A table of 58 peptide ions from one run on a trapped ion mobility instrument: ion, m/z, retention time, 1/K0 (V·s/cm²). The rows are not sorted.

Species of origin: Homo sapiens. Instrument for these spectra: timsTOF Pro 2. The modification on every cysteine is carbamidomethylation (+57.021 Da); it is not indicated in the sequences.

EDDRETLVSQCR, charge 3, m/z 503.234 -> 1/K0 0.813, RT 33.5 min
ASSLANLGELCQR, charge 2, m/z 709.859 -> 1/K0 1.028, RT 60.7 min
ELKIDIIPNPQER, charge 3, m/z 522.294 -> 1/K0 0.860, RT 67.9 min
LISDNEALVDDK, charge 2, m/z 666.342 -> 1/K0 0.985, RT 53.2 min
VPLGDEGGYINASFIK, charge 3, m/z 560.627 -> 1/K0 0.868, RT 77.1 min
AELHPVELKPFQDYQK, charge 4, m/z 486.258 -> 1/K0 0.880, RT 59.2 min
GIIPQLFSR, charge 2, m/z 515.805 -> 1/K0 0.875, RT 78.6 min
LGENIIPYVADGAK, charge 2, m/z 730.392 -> 1/K0 1.019, RT 74.1 min
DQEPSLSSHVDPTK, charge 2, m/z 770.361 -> 1/K0 1.037, RT 41.9 min
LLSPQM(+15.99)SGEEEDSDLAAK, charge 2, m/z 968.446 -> 1/K0 1.154, RT 53.1 min
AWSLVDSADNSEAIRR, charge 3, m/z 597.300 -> 1/K0 0.903, RT 59.2 min
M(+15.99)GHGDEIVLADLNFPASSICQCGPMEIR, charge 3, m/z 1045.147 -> 1/K0 1.074, RT 90.6 min
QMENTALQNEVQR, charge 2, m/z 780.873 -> 1/K0 1.041, RT 44.4 min
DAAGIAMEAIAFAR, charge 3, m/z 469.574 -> 1/K0 0.832, RT 90.6 min
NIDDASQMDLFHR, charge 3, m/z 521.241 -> 1/K0 0.851, RT 61.7 min
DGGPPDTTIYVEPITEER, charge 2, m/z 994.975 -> 1/K0 1.171, RT 72.7 min
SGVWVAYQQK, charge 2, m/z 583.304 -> 1/K0 0.930, RT 51.1 min
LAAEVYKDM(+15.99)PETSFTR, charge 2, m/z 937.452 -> 1/K0 1.183, RT 54.3 min
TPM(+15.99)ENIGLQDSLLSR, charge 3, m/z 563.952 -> 1/K0 0.803, RT 68.7 min
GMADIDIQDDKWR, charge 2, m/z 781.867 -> 1/K0 1.099, RT 61.2 min
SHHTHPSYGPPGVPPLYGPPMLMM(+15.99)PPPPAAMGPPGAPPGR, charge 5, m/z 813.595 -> 1/K0 0.935, RT 82.8 min
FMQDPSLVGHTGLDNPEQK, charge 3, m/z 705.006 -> 1/K0 0.925, RT 59.8 min
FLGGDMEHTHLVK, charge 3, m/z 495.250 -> 1/K0 0.824, RT 49.9 min
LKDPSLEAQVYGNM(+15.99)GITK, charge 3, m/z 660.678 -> 1/K0 0.922, RT 56.7 min
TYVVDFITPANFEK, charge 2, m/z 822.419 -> 1/K0 1.074, RT 85.5 min
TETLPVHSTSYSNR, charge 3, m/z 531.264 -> 1/K0 0.850, RT 37.7 min
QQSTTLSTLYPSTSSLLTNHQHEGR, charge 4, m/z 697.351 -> 1/K0 1.003, RT 64.2 min
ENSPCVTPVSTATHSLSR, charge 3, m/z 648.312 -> 1/K0 0.924, RT 50.0 min
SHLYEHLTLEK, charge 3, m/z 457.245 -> 1/K0 0.834, RT 42.2 min
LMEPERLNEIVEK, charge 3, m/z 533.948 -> 1/K0 0.866, RT 59.8 min
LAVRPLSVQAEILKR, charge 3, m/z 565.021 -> 1/K0 0.938, RT 61.4 min
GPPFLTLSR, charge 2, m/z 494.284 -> 1/K0 0.857, RT 65.4 min
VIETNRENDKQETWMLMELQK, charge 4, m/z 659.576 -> 1/K0 0.916, RT 67.0 min
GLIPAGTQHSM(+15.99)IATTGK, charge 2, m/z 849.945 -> 1/K0 1.152, RT 46.2 min
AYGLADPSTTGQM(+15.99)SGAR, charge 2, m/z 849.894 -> 1/K0 1.064, RT 45.2 min
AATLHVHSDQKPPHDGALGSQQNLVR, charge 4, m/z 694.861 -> 1/K0 0.978, RT 40.6 min
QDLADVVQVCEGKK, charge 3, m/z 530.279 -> 1/K0 0.860, RT 54.6 min
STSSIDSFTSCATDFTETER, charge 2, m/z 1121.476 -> 1/K0 1.229, RT 72.8 min
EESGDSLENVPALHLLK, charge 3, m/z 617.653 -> 1/K0 0.911, RT 77.0 min
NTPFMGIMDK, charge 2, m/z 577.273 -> 1/K0 0.916, RT 66.4 min
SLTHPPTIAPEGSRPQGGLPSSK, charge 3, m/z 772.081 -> 1/K0 1.018, RT 48.7 min
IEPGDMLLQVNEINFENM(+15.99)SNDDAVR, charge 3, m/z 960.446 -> 1/K0 1.024, RT 92.1 min
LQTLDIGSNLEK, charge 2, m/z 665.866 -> 1/K0 1.005, RT 62.8 min
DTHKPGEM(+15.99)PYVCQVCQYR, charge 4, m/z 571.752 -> 1/K0 0.892, RT 45.0 min
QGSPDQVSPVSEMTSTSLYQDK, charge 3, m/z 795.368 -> 1/K0 1.047, RT 69.2 min
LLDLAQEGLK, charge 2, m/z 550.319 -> 1/K0 0.913, RT 61.1 min
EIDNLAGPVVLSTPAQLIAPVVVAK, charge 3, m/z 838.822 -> 1/K0 1.094, RT 102.1 min
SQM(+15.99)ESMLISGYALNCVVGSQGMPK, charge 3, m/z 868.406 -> 1/K0 1.120, RT 85.8 min
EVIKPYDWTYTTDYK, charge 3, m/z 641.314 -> 1/K0 0.941, RT 66.5 min
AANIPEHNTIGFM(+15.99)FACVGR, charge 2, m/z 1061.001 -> 1/K0 1.247, RT 68.3 min
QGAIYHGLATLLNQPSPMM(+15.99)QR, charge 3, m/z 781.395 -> 1/K0 0.942, RT 74.7 min
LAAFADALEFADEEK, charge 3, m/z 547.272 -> 1/K0 0.870, RT 85.1 min
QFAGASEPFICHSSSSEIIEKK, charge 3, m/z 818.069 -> 1/K0 1.029, RT 83.5 min
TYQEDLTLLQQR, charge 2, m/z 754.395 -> 1/K0 1.050, RT 65.7 min
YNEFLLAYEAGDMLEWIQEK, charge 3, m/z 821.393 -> 1/K0 1.037, RT 105.4 min
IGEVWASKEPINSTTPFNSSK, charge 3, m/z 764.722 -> 1/K0 0.944, RT 65.9 min
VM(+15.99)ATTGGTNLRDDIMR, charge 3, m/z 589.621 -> 1/K0 0.901, RT 51.2 min
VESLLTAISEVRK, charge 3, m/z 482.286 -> 1/K0 0.841, RT 70.8 min